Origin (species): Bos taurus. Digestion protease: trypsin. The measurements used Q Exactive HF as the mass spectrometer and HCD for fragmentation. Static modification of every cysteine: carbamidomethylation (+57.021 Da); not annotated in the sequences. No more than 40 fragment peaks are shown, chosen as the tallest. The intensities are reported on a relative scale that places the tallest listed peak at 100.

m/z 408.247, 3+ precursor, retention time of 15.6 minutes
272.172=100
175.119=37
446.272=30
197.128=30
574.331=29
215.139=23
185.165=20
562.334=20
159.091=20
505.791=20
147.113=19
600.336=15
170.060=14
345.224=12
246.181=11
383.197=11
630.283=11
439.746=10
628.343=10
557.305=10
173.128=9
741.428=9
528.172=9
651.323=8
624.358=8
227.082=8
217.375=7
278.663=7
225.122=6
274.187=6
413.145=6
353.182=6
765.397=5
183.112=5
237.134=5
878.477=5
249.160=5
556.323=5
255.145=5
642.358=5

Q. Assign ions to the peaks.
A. y1 (147.113), y2 (246.181), y9++ (505.791), y10++ (562.334), b6 (642.358), b7 (741.428), a2 (185.165)

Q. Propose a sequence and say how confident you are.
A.
- VLSRGEVVHVK	99%